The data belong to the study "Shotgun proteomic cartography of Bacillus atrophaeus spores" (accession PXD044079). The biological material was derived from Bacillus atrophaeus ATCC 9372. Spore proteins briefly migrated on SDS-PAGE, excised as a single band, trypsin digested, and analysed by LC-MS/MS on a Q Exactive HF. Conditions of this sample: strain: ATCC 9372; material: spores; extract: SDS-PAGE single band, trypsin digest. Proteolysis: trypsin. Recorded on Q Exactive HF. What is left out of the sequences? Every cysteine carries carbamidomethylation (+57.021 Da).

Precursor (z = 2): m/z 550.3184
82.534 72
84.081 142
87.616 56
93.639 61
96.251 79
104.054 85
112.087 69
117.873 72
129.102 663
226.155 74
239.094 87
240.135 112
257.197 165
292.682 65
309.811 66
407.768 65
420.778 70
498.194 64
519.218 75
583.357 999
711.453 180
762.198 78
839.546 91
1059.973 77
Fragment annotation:
* 583.357 = y5
* 711.453 = y6
* 839.546 = y7
* 84.081 = immonium K-17
* 104.054 = immonium M
* 112.087 = immonium R-17
Peptide call: MEKKPLTPR 90%
Calculated monoisotopic mass: 1098.6219 Da
Matched intensity: 44%
Bonds covered: 3 of 8
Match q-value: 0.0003
Taxon: Bacillus atrophaeus
Observed mass: 1098.622 Da